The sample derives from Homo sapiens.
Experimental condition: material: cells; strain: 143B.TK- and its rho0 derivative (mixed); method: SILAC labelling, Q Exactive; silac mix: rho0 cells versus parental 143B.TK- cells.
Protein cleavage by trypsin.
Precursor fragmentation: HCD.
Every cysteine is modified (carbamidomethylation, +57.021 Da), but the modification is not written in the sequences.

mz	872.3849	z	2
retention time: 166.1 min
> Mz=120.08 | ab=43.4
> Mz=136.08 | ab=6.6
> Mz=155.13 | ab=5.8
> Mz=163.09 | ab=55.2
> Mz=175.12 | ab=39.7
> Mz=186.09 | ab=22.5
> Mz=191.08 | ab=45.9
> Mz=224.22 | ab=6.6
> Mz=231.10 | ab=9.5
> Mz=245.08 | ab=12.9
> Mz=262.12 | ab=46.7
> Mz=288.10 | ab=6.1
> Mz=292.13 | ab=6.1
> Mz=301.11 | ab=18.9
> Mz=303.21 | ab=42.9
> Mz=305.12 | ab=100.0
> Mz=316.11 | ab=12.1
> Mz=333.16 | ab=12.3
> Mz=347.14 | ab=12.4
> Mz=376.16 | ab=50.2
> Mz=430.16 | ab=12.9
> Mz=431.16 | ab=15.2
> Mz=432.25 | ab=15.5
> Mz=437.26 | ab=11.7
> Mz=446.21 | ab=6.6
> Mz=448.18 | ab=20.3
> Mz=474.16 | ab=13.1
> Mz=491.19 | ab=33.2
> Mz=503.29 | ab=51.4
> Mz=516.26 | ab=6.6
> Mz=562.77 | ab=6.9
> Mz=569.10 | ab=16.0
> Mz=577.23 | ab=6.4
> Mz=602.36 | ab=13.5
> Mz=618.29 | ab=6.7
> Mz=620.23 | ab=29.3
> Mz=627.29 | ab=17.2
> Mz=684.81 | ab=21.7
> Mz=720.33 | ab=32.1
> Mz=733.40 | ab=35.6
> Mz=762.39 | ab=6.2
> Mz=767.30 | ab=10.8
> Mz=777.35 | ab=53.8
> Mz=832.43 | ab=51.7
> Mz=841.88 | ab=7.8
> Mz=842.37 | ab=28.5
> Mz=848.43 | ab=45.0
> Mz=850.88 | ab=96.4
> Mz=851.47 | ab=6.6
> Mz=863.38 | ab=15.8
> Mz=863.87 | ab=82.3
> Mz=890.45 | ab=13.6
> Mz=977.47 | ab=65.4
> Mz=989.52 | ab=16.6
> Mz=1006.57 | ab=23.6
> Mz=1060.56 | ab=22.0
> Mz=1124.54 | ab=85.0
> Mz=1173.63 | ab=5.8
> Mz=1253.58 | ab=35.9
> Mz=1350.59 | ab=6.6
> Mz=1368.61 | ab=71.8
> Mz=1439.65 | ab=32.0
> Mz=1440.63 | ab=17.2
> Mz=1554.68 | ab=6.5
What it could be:
#1 [+43.0058]-FNADEFEDMVAEKR	99%
Theoretical neutral mass: 1742.7570 Da
Error: -1.0 ppm
Intensity explained: 72%
Bond coverage: 13 of 13
Source protein: Large ribosomal subunit protein uL16 (RPL10, P27635)
Protein's organism: Homo sapiens
Observed mass: 1742.755 Da
Residues whose order the peaks leave open: none
Ions assigned: 175.12 is y1; 303.21 is y2; 432.25 is y3; 503.29 is y4; 602.36 is y5; 733.40 is y6; 848.43 is y7; 977.47 is y8; 1124.54 is y9; 562.77 is y9++; 1253.58 is y10; 627.29 is y10++; 1368.61 is y11; 684.81 is y11++; 1439.65 is y12; 720.33 is y12++; 777.35 is y13++; 191.08 is b1; 305.12 is b2; 376.16 is b3; 491.19 is b4; 620.23 is b5; 767.30 is b6; 618.29 is y10-H2O++; 1350.59 is y11-H2O; 288.10 is b2-NH3; 474.16 is b4-NH3; 163.09 is a1; 863.38 is precursor-H2O++; 863.87 is precursor-NH3++; 186.09 is int(NA); 245.08 is int(DE); 301.11 is int(NAD); 316.11 is int(ADE); 430.16 is int(NADE); 120.08 is imm F